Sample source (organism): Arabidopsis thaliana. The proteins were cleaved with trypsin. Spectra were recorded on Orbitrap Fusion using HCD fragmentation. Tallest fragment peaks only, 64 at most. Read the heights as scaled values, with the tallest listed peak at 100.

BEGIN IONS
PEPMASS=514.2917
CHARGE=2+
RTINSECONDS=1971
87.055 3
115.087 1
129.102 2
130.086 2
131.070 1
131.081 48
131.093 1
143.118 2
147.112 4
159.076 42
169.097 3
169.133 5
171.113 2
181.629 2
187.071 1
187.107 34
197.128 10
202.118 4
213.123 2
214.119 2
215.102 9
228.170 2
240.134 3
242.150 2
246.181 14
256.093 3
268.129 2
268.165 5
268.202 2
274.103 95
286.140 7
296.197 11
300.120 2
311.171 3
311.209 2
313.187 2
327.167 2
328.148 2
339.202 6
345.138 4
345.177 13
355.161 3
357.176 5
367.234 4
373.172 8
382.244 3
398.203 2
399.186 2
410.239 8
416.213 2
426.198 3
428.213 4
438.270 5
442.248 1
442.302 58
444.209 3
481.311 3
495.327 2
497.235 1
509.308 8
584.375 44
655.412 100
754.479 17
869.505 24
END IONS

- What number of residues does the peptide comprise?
  11 amino acid residues.

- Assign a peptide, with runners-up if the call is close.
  {"SADVAAAPVVK": 0.99}

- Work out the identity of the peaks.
  129.102 (y1-H2O), 130.086 (y1-NH3), 131.081 (a2), 143.118 (internal VA-CO), 147.112 (y1), 159.076 (b2), 169.097 (internal AP), 169.133 (internal PV-CO), 171.113 (internal VA), 187.071 (internal AD), 187.107 (internal DV-CO), 197.128 (internal PV), 214.119 (internal AAA), 215.102 (internal DV), 228.170 (y2-H2O), 240.134 (internal AAP), 242.150 (internal VAA), 246.181 (y2), 256.093 (b3-H2O), 268.165 (internal APV), 274.103 (b3), 286.140 (internal ADV), 296.197 (internal PVV), 311.171 (internal AAAP), 313.187 (internal VAAA), 339.202 (internal AAPV), 345.177 (a4), 355.161 (b4-H2O), 357.176 (internal ADVA), 367.234 (internal APVV), 373.172 (b4), 416.213 (a5), 426.198 (b5-H2O), 442.302 (y4), 444.209 (b5), 497.235 (b6-H2O), 584.375 (y6), 655.412 (y7), 754.479 (y8), 869.505 (y9)

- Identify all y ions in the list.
  y1, y2, y4, y6, y7, y8 and y9.

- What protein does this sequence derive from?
  Patellin-1 (PATL1, Q56WK6), residues 9 to 19 (not unique: other genes encoding it, 2).

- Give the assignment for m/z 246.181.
  The identity of the m/z 246.181 peak is y2: the last 2 residues (VK), charge 1+.